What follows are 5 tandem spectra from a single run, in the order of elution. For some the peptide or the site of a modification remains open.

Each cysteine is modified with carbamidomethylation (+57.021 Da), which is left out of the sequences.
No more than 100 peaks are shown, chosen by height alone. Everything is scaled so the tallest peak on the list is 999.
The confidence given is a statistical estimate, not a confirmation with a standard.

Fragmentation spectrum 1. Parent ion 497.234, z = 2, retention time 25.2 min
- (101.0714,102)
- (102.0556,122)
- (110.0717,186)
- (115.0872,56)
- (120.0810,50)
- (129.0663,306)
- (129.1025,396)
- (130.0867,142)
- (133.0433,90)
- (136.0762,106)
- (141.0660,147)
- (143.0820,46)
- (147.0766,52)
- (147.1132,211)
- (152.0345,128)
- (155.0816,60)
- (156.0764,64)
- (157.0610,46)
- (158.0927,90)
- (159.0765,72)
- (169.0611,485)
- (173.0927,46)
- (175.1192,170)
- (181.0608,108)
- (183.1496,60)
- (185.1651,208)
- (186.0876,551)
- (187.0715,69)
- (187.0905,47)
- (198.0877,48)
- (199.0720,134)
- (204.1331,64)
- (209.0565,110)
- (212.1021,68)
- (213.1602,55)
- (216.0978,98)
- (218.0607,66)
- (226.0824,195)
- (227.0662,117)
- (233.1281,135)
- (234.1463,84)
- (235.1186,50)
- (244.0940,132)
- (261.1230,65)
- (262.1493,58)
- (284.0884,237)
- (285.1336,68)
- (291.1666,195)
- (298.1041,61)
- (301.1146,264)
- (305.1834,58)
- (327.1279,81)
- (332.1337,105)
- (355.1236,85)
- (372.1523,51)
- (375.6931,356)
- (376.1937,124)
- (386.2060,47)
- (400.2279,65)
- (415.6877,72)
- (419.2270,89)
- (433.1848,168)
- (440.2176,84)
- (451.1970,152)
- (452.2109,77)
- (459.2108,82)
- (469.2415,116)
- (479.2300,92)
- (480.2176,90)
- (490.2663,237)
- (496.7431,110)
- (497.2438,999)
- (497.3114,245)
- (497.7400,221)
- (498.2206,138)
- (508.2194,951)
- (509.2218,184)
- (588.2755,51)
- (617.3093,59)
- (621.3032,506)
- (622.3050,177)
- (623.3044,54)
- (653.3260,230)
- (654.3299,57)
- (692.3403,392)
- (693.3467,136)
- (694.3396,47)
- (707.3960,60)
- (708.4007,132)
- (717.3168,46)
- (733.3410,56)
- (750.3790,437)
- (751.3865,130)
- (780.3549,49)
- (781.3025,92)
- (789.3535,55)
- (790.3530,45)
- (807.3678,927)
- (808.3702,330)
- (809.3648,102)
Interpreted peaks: a1 102.06; y1-H2O 129.10; y1-NH3 130.09; immonium Y 136.08; y1 147.11; y2 204.13; a2 216.10; b2-H2O 226.08; b2-NH3 227.07; b2 244.09; y3 305.18; y7++ 375.69; y7++ 13C 376.19; y4 419.23; y5 490.27; y6 653.33; y6 13C 654.33; y7 750.38; y7 13C 751.39
Rank 1: ENPYANTGK
Match confidence: 95%
Chemical formula: C42H64N12O16
Measured neutral mass: 992.453 Da
Order taken from the database: E1-N2
Probable second peptide in the scan: GQDALGCGSK/2 at m/z 496.73, with b2 186.09; y2 234.15; y3 291.17; b3 301.11; b4 372.15; y4 451.20; y5 508.22; y6 621.30; y7 692.34; y8 807.37

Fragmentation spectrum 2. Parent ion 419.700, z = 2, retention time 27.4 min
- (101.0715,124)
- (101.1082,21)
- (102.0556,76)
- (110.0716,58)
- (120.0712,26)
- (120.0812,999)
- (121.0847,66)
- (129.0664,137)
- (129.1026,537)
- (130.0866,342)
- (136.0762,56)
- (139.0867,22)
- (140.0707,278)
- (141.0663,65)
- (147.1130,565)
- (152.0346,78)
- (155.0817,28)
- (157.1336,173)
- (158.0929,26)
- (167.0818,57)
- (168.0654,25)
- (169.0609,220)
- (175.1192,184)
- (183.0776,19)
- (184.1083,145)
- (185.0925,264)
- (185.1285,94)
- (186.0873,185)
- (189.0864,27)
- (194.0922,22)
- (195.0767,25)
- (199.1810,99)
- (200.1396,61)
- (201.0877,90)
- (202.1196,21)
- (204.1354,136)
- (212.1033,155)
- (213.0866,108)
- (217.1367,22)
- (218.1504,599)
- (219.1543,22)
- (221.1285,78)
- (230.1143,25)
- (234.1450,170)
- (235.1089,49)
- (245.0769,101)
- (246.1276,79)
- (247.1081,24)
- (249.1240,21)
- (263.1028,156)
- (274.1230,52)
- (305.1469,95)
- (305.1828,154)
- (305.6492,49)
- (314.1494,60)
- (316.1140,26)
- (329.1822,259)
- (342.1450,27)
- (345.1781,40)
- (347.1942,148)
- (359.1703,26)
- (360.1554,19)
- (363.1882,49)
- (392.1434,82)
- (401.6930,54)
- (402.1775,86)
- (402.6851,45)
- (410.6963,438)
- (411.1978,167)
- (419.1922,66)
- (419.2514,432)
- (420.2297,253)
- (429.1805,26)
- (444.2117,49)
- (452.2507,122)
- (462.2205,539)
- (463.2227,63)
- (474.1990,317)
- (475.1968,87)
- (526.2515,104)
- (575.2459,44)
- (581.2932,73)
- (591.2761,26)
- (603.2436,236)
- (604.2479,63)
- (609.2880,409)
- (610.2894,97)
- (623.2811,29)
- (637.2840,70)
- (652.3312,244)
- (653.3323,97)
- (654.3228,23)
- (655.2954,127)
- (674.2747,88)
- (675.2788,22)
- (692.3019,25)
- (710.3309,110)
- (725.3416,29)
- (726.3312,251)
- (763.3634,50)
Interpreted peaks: a1 101.07; immonium K 101.11; immonium E 102.06; immonium F 120.08; immonium F 13C 121.08; y1-H2O 129.10; y1-NH3 130.09; y1 147.11; EA-H2O internal 183.08; y2-H2O 200.14; EA internal 201.09; a2 202.12; b2-H2O 212.10; b2-NH3 213.09; y2 218.15; y2 13C 219.15; TF-CO internal 221.13; b2 230.11; FD-CO internal 235.11; DE internal 245.08; TF internal 249.12; FD internal 263.10; y5++ 305.15; y5++ 13C 305.65; DEA internal 316.11; y3-H2O 329.18; y3 347.19; b3-H2O 359.17; b3-NH3 360.16; FDE internal 392.14; precursor-H2O++ 410.70; precursor-H2O++ 13C 411.20; y4-H2O 444.21; y4 462.22; y4 13C 463.22; b4-H2O 474.20; y5-H2O 591.28; b5-H2O 603.24; b5-H2O 13C 604.25; y5 609.29; y5 13C 610.29; b6-H2O 674.27; b6-H2O 13C 675.28; y6 710.33
Rank 1: QTFDEAK
Match confidence: 98%
Chemical formula: C36H55N9O14
Measured neutral mass: 837.385 Da
Order taken from the database: none

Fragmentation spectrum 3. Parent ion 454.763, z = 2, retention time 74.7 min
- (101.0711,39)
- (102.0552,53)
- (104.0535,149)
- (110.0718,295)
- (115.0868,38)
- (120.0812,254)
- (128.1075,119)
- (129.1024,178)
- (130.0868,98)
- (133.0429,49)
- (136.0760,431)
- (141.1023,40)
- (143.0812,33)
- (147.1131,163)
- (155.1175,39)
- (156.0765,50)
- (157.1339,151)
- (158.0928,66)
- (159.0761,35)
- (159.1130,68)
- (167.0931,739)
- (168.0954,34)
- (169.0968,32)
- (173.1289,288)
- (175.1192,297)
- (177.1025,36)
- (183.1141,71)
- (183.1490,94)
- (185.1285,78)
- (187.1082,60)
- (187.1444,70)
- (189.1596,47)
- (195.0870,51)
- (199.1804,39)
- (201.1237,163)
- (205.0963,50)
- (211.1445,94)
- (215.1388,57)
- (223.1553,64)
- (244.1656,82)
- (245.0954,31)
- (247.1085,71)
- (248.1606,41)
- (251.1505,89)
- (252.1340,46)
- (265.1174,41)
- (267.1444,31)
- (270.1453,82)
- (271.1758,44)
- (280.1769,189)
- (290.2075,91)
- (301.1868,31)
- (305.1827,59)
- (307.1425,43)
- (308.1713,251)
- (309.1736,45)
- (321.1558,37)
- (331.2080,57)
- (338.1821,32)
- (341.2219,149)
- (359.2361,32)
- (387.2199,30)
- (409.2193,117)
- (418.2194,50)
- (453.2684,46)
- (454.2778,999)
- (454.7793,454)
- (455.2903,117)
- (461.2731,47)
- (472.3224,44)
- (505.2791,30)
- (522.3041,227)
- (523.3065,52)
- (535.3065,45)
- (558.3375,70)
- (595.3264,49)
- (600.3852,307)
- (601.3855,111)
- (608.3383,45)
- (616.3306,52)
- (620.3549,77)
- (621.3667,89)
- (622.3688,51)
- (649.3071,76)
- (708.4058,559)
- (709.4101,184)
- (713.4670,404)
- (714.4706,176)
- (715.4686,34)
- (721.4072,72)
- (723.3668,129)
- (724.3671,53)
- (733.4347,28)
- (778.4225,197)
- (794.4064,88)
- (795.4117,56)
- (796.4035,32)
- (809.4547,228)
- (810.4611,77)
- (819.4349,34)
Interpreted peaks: immonium Y 136.08; y1-NH3 158.09; a2 173.13; y1 175.12; b2-H2O 183.11; b2 201.12; b3-H2O 270.15; y2-NH3 321.16; y2 338.18; b4 387.22; y3 409.22; y4-NH3 505.28; y4 522.30; y4 13C 523.31; y5 621.37; y5 13C 622.37; y6 708.41; y6 13C 709.41; y7 809.45; y7 13C 810.46
Rank 1: VTSVLAYR
Match confidence: 99%
Chemical formula: C41H69N11O12
Measured neutral mass: 907.511 Da
Order taken from the database: none

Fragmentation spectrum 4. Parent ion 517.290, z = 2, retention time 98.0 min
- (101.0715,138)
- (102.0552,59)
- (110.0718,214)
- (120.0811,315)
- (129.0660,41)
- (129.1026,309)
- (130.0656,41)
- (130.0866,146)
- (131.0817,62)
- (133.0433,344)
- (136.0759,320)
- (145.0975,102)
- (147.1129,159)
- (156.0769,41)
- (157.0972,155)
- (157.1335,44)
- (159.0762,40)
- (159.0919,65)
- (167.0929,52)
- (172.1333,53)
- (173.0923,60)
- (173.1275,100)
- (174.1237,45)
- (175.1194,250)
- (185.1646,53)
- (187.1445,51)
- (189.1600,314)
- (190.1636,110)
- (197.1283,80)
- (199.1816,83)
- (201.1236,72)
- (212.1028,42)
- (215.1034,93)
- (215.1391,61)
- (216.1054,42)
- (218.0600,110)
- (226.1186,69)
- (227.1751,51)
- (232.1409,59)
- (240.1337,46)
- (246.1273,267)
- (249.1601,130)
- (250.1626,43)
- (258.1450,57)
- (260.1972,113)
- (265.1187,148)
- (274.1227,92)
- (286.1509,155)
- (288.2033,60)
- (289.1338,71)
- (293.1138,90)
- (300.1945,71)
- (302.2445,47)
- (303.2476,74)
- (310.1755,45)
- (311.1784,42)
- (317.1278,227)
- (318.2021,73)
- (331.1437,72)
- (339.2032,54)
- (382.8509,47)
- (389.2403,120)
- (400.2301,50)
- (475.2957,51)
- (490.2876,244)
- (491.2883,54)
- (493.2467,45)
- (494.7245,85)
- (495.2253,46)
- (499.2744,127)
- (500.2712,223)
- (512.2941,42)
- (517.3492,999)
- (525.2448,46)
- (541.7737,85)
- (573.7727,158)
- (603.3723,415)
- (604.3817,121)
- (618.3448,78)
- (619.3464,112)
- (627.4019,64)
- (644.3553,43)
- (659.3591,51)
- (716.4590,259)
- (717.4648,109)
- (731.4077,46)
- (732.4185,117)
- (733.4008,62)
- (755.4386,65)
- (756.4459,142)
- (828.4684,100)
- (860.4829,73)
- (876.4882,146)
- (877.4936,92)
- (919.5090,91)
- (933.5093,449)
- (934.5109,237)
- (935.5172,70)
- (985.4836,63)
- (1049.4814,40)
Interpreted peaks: immonium E 102.06; y1-H2O 129.10; y1-NH3 130.09; y1 147.11; a2 187.14; b2-H2O 197.13; b2 215.14; y2 260.20; y3 389.24; y4 490.29; y4 13C 491.29; y5 603.37; y6 732.42
Rank 1: LTSELTELK
Match confidence: 90%
Chemical formula: C45H80N10O17
Measured neutral mass: 1032.565 Da
Order taken from the database: L1-T2

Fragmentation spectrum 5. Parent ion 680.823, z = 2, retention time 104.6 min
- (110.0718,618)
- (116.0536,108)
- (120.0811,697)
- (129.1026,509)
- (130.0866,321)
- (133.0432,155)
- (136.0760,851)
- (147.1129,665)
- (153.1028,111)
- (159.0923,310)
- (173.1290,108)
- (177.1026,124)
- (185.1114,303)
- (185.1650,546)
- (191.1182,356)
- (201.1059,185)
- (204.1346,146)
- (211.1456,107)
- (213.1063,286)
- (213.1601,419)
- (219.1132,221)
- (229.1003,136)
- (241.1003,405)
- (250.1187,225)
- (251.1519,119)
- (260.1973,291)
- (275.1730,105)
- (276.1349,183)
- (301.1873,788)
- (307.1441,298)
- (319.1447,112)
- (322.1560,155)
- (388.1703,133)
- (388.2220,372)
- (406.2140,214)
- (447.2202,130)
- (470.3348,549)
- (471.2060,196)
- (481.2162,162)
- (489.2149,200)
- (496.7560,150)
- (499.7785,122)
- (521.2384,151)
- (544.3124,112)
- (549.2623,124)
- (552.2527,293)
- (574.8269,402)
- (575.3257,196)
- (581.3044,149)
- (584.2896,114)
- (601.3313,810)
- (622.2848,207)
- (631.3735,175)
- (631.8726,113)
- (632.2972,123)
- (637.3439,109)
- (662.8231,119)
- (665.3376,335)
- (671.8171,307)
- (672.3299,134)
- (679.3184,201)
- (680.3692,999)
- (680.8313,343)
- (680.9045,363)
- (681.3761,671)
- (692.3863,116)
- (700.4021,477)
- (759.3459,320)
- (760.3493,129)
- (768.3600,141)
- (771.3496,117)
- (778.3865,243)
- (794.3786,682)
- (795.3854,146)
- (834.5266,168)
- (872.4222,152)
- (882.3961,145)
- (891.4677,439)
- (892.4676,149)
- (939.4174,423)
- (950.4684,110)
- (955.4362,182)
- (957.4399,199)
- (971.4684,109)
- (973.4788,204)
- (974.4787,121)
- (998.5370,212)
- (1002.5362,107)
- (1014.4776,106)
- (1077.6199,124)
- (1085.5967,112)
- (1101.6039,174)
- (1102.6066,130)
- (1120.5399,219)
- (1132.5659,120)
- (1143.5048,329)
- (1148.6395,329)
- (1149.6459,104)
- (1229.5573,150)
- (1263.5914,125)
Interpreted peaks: no ion series assigned
Rank 1: no reliable match
Measured neutral mass: 1359.631 Da

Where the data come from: Conditions of this sample: organism: Gallus gallus; fraction: high-pH fraction 7. Protease for the digest: trypsin. Setup: Q Exactive, HCD.